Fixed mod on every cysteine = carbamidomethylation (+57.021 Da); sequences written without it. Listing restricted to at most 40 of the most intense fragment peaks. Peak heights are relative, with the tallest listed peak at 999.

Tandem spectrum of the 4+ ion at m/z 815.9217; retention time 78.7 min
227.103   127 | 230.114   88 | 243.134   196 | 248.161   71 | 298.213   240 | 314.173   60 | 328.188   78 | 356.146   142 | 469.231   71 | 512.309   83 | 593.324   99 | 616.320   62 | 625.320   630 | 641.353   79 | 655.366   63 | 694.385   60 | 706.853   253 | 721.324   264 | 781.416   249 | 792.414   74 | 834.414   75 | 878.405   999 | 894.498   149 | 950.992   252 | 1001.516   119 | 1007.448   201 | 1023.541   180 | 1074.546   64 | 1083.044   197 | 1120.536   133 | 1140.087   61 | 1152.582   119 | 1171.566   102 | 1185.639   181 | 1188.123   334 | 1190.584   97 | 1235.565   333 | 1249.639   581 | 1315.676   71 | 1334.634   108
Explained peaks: 1315.676 y12; 950.992 y17 2+; 1001.516 y18 2+; 1083.044 y19 2+; 1188.123 y21 2+; 792.414 y21 3+; 243.134 b2; 314.173 b3
Top hit: LEATETQLPIYTPLTHHGELTGHFQGEIK (probable, 90%)
Modified residues: none
Formula: C147H226N38O46
Calculated monoisotopic mass: 3259.6513 Da
Intensity explained: 18%
Bond coverage: 7 of 28
Protein match: Phosphatidylinositol 3,4,5-trisphosphate 5-phosphatase 1 (INPP5D, Q92835)
Protein positions: 824-852
Protein's organism: Homo sapiens
Observed mass: 3259.658 Da
Order taken from the database: L1-E2, T4-L8, P9-I10, P13-H17, G18-K29
Apparently also in the isolation window: AILVDLEPGTM(+15.99)DSVR/2 at m/z 816.42, with 298.213 b3; 512.309 b5; 878.405 y8; 1007.448 y9; 1120.536 y10; 1235.565 y11; 1334.634 y12

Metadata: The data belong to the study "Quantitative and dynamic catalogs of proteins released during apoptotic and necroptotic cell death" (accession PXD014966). The sample was prepared from Homo sapiens. Sample conditions: time: 7 h; method: label-free. Proteins were cut into peptides with trypsin. The technique used to fragment the peptides was HCD.